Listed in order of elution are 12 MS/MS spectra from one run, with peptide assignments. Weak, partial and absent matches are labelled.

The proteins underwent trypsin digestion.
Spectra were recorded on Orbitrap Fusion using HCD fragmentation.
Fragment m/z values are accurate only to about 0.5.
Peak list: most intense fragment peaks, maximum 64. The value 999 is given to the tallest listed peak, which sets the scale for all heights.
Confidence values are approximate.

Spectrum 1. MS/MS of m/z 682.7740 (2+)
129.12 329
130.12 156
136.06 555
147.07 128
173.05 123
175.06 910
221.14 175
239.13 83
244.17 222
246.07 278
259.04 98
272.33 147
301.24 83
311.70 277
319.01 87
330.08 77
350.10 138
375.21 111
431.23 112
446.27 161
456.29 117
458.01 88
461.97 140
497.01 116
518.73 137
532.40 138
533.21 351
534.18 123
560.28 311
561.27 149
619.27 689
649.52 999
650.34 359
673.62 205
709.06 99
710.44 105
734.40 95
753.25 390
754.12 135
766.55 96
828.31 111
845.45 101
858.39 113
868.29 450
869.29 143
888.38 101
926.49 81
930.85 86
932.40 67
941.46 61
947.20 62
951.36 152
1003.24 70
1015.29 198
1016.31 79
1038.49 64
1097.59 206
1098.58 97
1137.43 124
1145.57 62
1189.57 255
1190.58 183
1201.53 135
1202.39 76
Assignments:
y1: 175.06
b2: 221.14
y2: 246.07
b3: 350.10
y3: 375.21
y4: 446.27
b4: 497.01
y5: 533.21
y5+i: 534.18
parent-H2O^2: 673.62
y7: 753.25
y7+i: 754.12
y8: 868.29
y8+i: 869.29
y9: 1015.29
y9+i: 1016.31
y11: 1201.53
y11+i: 1202.39
Likeliest peptide: YGEM[+15.9949]DGYSAEAR
Confidence in the match: high, 99%
Modified residues: oxidation on M4; Calculated mass: 1363.5350 Da; Mass error: -1.2 ppm; Cleavages seen: 10 of 11; Order not shown by the fragments: G6-Y7

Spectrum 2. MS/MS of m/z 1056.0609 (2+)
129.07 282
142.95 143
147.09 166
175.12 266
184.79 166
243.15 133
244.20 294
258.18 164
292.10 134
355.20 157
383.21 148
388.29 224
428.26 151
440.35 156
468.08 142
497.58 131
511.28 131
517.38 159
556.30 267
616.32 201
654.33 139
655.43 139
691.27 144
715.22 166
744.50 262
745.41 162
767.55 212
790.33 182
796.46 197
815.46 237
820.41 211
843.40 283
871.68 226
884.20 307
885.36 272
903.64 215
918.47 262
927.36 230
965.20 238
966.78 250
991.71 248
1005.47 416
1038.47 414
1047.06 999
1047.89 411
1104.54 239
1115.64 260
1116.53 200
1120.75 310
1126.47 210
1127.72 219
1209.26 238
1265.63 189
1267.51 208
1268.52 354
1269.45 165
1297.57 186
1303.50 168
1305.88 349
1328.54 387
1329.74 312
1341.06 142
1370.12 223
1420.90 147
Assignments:
a1 or y1-H2O: 129.07
y1: 147.09
a2: 243.15
y2: 244.20
b3-NH3: 355.20
y4: 388.29
b4-NH3: 468.08
y5: 517.38
b5: 556.30
y6: 616.32
a6: 691.27
y7: 715.22
b7-NH3: 815.46
y8: 843.40
b8: 903.64
parent-H2O^2: 1047.06
b11: 1268.52
b11+i: 1269.45
Likeliest peptide: RNTLAYLAYSDKVVEGSPK
Confidence in the match: high, 99%
Modified residues: none; Calculated mass: 2110.1059 Da; Mass error: +0.7 ppm; Cleavages seen: 9 of 18; Order not shown by the fragments: R1-A5, Y6-A8, Y9-D11, G16-S17

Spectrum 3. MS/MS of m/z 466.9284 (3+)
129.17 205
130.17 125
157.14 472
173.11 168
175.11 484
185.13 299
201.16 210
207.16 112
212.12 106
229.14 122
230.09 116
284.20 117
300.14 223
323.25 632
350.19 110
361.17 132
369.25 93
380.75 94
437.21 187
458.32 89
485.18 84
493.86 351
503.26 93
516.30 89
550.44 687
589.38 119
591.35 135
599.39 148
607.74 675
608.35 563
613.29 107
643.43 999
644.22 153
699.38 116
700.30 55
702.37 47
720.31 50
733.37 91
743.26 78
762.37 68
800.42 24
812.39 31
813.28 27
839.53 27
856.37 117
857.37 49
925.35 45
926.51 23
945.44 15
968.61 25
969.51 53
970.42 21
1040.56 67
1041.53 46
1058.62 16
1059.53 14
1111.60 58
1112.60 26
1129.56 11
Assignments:
y1-H2O: 157.14
y1: 175.11
a2: 185.13
y2-NH3: 229.14
y6^2: 350.19
y8^2: 458.32
y10^2: 550.44
b6: 599.39
b12^2: 613.29
y6: 699.38
y7: 800.42
Likeliest peptide: DPSAIDTLLRAAR
Confidence in the match: medium, 80%
Other contenders: DPSIADTLLRAAR - very low, 15%

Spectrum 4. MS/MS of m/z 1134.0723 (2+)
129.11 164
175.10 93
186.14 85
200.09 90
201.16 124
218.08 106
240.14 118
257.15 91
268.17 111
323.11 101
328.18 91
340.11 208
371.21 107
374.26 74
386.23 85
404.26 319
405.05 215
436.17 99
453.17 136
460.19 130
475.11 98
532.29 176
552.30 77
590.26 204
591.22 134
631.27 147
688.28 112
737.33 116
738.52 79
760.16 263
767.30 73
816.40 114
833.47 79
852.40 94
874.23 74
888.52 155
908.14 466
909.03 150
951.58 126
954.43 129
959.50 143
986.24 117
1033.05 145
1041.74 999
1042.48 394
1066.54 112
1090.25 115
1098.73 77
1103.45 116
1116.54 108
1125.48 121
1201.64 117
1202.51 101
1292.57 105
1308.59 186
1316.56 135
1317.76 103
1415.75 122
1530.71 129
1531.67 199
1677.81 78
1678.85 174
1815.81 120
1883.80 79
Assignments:
y1-H2O: 129.11
b2: 186.14
b4-NH3: 323.11
b4: 340.11
y4-H2O: 386.23
y4: 404.26
b5-NH3: 436.17
b5: 453.17
y5: 532.29
b6: 590.26
y6: 631.27
b7: 737.33
b8: 852.40
y8: 888.52
y16^2: 908.14
b9: 951.58
y9: 959.50
y19^2: 1041.74
b10: 1066.54
y20^2: 1098.73
y11: 1201.64
y11+i: 1202.51
b12: 1308.59
y12: 1316.56
y12+i: 1317.76
y13: 1415.75
y14: 1530.71
y15: 1677.81
Likeliest peptide: ANPGIHFDVDLEAQEVKAGEK
Confidence in the match: high, 99%
Modified residues: none; Calculated mass: 2266.1230 Da; Mass error: +3.1 ppm; Cleavages seen: 14 of 20; Order not shown by the fragments: P3-G4, L11-E12, Q14-E15, A18-K21

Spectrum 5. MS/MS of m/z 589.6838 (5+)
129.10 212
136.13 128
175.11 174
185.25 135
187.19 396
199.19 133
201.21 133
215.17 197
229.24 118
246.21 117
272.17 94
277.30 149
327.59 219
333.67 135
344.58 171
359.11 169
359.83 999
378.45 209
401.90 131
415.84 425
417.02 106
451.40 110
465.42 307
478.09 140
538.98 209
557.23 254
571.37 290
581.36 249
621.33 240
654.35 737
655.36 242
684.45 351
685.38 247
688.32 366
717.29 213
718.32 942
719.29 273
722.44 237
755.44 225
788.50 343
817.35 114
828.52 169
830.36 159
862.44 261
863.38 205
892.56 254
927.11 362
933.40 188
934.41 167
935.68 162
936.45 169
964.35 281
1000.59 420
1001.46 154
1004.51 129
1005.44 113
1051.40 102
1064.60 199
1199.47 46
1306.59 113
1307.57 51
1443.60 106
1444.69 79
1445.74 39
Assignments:
imm(Y): 136.13
y1: 175.11
b5^2: 359.11
b6^2: 415.84
b7^2: 465.42
b8^2: 538.98
y10^2: 581.36
y5: 621.33
b5: 717.29
y6: 718.32
y6+i: 719.29
b11^2: 722.44
y7: 817.35
b13^2: 828.52
b6: 830.36
b14^2: 892.56
b15-H2O^2: 927.11
b16^2: 1000.59
b17^2: 1064.60
b10: 1306.59
b10+i: 1307.57
b11: 1443.60
b11+i: 1444.69
Likeliest peptide: MRHYEIVFMVHPDQSEQVPGM[+15.9949]IER
Confidence in the match: high, 99%
Modified residues: oxidation on M21; Calculated mass: 2943.3830 Da; Mass error: -0.1 ppm; Cleavages seen: 13 of 23; Order not shown by the fragments: M1-E5, M9-V10, P12-D13, S15-E16, G20-E23

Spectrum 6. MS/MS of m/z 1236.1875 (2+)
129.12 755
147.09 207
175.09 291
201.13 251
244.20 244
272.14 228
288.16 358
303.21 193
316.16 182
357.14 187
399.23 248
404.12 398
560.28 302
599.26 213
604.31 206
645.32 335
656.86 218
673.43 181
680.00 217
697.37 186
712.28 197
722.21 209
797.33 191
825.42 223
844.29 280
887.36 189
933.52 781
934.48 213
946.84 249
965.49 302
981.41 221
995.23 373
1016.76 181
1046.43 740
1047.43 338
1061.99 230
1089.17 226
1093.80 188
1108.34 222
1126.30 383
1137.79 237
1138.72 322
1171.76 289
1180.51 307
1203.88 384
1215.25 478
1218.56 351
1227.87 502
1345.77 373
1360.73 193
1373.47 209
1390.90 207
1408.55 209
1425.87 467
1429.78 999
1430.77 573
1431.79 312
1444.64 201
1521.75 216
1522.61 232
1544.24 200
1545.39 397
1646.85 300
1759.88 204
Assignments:
b2: 129.12
y1: 175.09
y2: 288.16
a5 or y3-H2O: 399.23
b7: 599.26
y12^2: 673.43
b8: 712.28
y6: 722.21
a9: 797.33
b9: 825.42
y9: 1046.43
y9+i: 1047.43
y12: 1345.77
b15: 1425.87
b16: 1522.61
y15: 1646.85
y16: 1759.88
Likeliest peptide: AGVKAGDIITSLNGKPLNSFAELR
Confidence in the match: fairly high, 90%
Modified residues: none; Calculated mass: 2470.3544 Da; Mass error: +2.5 ppm; Cleavages seen: 10 of 23; Order not shown by the fragments: A1-G2, V3-D7, T10-L12, N13-K15, L17-N18, S19-E22

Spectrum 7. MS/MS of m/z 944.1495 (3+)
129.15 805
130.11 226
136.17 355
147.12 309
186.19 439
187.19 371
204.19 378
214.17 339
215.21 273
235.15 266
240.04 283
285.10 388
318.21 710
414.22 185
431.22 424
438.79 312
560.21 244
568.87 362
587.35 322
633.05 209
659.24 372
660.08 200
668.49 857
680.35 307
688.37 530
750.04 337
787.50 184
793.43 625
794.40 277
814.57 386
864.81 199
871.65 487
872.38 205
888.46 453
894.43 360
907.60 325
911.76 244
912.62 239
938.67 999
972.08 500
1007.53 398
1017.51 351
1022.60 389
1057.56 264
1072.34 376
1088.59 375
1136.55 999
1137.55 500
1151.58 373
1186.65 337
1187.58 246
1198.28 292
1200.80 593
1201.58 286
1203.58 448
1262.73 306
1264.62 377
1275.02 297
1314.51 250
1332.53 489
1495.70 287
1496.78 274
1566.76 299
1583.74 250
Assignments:
a1 or y1-H2O: 129.15
imm(Y): 136.17
y1: 147.12
y2-H2O: 186.19
y2: 204.19
y3: 318.21
y4-NH3: 414.22
y4: 431.22
b9^2: 568.87
y6: 587.35
b10^2: 633.05
b11^2: 668.49
b5 or y19^3: 680.35
y7: 688.37
b12^2: 750.04
y8: 787.50
b6: 793.43
b6+i: 794.40
b13^2: 814.57
b14^2: 872.38
y9: 888.46
b7: 894.43
b15^2: 907.60
b16^2: 972.08
b8: 1007.53
y10: 1017.51
b17^2: 1022.60
b18^2: 1072.34
y11: 1088.59
b9: 1136.55
b9+i: 1137.55
b21^2: 1200.80
y12: 1203.58
b10: 1264.62
b23^2: 1314.51
y13: 1332.53
y14: 1495.70
y14+i: 1496.78
y15: 1566.76
Likeliest peptide: RHEAWITLEKAYEDAETVTGVINGK
Confidence in the match: high, 99%
Modified residues: none; Calculated mass: 2829.4297 Da; Mass error: -1.1 ppm; Cleavages seen: 18 of 24; Order not shown by the fragments: R1-I6, G20-V21

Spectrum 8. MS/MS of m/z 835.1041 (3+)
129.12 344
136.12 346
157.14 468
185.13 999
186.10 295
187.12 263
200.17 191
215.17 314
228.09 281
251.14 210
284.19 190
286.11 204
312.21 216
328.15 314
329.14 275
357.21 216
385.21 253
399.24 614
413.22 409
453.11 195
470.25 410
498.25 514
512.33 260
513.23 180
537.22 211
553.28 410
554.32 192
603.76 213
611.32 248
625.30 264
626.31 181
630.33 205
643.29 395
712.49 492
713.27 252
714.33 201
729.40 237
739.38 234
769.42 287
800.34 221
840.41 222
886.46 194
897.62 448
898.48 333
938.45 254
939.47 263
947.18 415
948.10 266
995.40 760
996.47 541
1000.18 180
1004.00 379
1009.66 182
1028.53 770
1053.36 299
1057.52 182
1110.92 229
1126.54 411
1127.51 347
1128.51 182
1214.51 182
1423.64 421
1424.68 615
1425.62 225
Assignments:
a2: 157.14
b2: 185.13
b4^2: 200.17
b3: 284.19
y2: 312.21
b4: 399.24
b5: 498.25
y17^3: 537.22
y5: 553.28
y5+i: 554.32
b6: 611.32
y15^2: 712.49
y16^2: 769.42
y18^2 or b18^2: 840.41
y19^2: 897.62
y10: 938.45
y20^2: 947.18
y11: 995.40
y11+i: 996.47
y21^2: 1004.00
y22^2: 1053.36
y23^2: 1110.92
y12: 1126.54
y12+i: 1127.51
y15: 1423.64
Likeliest peptide: LAVDVIVNAANPSLMGGGGVDGAIHR
Confidence in the match: high, 99%
Modified residues: none; Calculated mass: 2502.3013 Da; Mass error: -4.3 ppm; Cleavages seen: 14 of 25; Order not shown by the fragments: L1-A2, N8-A9, P12-L14, G17-D21, G22-I24, H25-R26

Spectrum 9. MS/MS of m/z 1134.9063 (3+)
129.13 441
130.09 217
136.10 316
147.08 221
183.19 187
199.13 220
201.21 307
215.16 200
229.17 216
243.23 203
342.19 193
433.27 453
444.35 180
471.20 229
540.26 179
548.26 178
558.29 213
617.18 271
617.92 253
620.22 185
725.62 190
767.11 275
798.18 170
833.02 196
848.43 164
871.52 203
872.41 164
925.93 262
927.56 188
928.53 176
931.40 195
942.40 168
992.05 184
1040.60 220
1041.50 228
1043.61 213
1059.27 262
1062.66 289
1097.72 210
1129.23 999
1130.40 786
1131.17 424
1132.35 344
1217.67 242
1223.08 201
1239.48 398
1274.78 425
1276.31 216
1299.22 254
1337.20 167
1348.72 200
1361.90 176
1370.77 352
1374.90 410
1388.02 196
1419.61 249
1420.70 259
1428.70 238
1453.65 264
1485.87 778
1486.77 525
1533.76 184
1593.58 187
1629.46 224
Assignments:
y1-H2O: 129.13
imm(Y): 136.10
y1: 147.08
a2: 201.21
b2: 229.17
b3: 342.19
y4: 433.27
b4: 471.20
y5: 548.26
y11^2: 617.18
b11^2: 620.22
b13^2: 725.62
y14^2: 767.11
b15^2: 871.52
b28^3: 1062.66
parent-H2O^3: 1129.23
y21^2: 1217.67
b11: 1239.48
y12: 1348.72
b24-H2O^2: 1361.90
b24^2: 1370.77
y24^2: 1374.90
y13: 1419.61
y13+i: 1420.70
b25^2: 1428.70
b26^2: 1485.87
b28^2: 1593.58
Likeliest peptide: EVLEALANERNPLYEEIADVTIRTDDQSAK
Confidence in the match: high, 98%
Modified residues: none; Calculated mass: 3401.6951 Da; Mass error: +0.6 ppm; Cleavages seen: 17 of 29; Order not shown by the fragments: E1-V2, A5-L6, A7-E9, R10-N11, P12-L13, Y14-E15, V20-T24, Q27-S28

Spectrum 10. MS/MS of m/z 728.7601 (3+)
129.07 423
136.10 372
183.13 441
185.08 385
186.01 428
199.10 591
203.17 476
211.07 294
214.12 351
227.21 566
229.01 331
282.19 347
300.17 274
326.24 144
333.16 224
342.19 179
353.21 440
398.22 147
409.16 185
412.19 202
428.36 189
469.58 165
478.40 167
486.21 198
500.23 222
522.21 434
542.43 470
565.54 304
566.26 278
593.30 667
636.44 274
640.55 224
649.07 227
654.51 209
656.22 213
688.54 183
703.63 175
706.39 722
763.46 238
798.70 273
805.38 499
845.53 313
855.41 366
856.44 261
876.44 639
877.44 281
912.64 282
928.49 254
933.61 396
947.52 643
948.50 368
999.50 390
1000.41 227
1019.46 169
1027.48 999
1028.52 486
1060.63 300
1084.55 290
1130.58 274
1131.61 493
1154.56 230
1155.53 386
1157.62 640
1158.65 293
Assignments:
imm(Y): 136.10
a4: 333.16
y3: 409.16
y4: 522.21
y5: 593.30
y6: 706.39
y7: 805.38
y8: 876.44
y8+i: 877.44
y17^2: 912.64
b9: 928.49
y9: 947.52
y9+i: 948.50
y20^2: 1019.46
b10: 1027.48
b10+i: 1028.52
y10: 1060.63
y11: 1157.62
y11+i: 1158.65
Likeliest peptide: FGGVPRQVSVPLAAVLAIYAR
Confidence in the match: high, 99%
Modified residues: none; Calculated mass: 2183.2579 Da; Mass error: +0.3 ppm; Cleavages seen: 12 of 20; Order not shown by the fragments: G2-V4, P5-S9, Y19-R21

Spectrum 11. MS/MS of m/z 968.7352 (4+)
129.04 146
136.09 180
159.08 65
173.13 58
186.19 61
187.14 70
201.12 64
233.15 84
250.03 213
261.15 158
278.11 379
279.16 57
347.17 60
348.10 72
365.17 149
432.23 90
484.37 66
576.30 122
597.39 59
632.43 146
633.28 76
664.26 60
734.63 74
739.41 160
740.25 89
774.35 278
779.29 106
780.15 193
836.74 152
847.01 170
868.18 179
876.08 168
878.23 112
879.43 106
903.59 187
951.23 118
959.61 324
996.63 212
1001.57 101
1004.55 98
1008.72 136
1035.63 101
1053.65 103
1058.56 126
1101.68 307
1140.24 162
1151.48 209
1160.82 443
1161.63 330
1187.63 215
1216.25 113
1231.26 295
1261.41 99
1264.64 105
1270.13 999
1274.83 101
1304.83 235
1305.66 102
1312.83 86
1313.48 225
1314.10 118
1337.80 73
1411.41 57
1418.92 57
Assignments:
y1-H2O: 129.04
imm(Y): 136.09
imm(W): 159.08
a2: 233.15
b2: 261.15
y3: 347.17
b9^2: 576.30
b5-H2O: 597.39
y7: 774.35
y17^2: 868.18
y18^2: 903.59
y19^2: 996.63
b8-H2O: 1004.55
y21^2: 1101.68
b9: 1151.48
y23^2: 1187.63
y24^2: 1231.26
b10: 1264.64
y25^2 or y13: 1304.83
b23^2: 1313.48
Likeliest peptide: FLRTPEYDELFSGDPIWATESIGGMGLDGRTLVTK
Confidence in the match: fairly high, 90%
Modified residues: none; Calculated mass: 3870.9138 Da; Mass error: -0.6 ppm; Cleavages seen: 12 of 34; Order not shown by the fragments: F1-L2, R3-E9, G13-D14, P15-I16, T19-G23, G24-D28, G29-L32, V33-K35

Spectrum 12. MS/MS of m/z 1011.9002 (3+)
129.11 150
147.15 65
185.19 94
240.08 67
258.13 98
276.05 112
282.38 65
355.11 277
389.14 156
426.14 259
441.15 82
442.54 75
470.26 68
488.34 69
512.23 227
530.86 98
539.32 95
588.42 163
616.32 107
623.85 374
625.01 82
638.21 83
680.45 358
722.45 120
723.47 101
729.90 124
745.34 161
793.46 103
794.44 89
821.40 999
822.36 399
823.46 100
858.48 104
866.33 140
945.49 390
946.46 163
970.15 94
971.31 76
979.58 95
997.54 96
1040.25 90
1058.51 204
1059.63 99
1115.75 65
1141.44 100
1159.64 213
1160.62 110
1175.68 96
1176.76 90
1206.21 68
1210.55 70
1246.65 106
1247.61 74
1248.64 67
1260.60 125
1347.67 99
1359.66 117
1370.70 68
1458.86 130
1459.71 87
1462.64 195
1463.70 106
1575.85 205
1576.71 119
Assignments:
y1-H2O: 129.11
y1: 147.15
y2-H2O: 258.13
y2: 276.05
y3: 389.14
b4: 441.15
y4-H2O: 470.26
y4: 488.34
b5: 512.23
b11^2: 530.86
b12^2: 588.42
y5: 616.32
b13^2: 623.85
b14^2: 680.45
b7: 722.45
b15^2: 729.90
y6: 745.34
a8: 793.46
b8: 821.40
b8+i: 822.36
y7: 858.48
y8: 945.49
y8+i: 946.46
b20-H2O^2: 979.58
y9: 1058.51
y9+i: 1059.63
y10: 1159.64
y10+i: 1160.62
b12: 1175.68
b13: 1246.65
b13+i: 1247.61
y11: 1260.60
y12: 1347.67
b14: 1359.66
b27-H2O^2: 1370.70
b15: 1458.86
b15+i: 1459.71
y13: 1462.64
y13+i: 1463.70
y14: 1575.85
y14+i: 1576.71
Likeliest peptide: NRAVAPLVPAADALVLDSTTLSIEQVIEK
Confidence in the match: high, 99%
Modified residues: none; Calculated mass: 3032.6758 Da; Mass error: +1.0 ppm; Cleavages seen: 22 of 28; Order not shown by the fragments: N1-V4, P6-L7, P9-A11